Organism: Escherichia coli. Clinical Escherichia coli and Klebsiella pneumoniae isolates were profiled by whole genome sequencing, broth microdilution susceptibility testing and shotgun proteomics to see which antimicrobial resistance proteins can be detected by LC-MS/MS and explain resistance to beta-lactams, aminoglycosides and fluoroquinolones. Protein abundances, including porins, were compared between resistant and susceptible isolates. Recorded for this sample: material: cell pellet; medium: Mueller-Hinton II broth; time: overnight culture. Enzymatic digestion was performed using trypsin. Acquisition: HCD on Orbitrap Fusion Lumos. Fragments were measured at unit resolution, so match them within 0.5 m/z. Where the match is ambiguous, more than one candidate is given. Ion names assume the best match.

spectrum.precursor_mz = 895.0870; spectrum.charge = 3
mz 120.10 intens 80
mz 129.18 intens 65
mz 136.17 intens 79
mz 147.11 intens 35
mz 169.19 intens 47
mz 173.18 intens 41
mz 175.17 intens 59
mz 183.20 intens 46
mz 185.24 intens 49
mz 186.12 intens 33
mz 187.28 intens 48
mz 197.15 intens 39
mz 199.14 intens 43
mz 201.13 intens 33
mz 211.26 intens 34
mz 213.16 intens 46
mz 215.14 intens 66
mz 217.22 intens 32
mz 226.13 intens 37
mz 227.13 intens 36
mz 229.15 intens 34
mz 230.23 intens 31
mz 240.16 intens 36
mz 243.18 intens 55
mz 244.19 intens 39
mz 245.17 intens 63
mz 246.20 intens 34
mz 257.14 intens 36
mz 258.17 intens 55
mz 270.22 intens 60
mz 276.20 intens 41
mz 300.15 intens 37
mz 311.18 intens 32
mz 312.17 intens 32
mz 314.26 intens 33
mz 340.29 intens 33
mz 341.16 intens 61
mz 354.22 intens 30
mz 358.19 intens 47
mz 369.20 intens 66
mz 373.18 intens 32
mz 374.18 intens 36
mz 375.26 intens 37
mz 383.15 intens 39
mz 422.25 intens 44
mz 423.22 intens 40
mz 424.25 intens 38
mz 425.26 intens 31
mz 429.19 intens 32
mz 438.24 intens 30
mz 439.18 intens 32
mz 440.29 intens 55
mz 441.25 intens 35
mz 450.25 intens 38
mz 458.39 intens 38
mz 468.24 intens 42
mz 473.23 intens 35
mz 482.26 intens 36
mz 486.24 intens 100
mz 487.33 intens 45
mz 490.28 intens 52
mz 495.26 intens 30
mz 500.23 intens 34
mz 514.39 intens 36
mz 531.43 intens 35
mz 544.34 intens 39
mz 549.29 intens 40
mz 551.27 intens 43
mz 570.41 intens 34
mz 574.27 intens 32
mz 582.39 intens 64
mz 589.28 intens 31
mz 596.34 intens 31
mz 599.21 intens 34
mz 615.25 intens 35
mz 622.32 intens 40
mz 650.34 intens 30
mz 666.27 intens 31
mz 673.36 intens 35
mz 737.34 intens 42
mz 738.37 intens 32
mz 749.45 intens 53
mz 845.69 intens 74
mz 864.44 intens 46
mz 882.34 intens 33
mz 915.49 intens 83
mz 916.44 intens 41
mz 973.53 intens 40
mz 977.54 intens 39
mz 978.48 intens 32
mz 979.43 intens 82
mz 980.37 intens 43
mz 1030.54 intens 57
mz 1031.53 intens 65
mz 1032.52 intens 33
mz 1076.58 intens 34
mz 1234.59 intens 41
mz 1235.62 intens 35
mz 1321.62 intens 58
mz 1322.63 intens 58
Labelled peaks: y1 at 147.11; y3 at 422.25; y4 at 551.27; y5 at 622.32; y7 at 882.34; y8 at 979.43; b4 at 450.25; b5 at 549.29; b19^2 at 1031.53; imm. F at 120.10; imm. Y at 136.17; y8+i at 980.37
Assignment: YTQGVDEQGNAIDVVDPM(ox)LAEFQK
Probability correct: 90%
Alternatives: none
Modified residues: oxidation on M18; Formula: C116H179N29O42S; Theoretical neutral mass: 2682.2483 Da; Mass error: -3.4 ppm; Backbone bonds with an ion: 8 of 23; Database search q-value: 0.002; Measured neutral mass: 2682.239 Da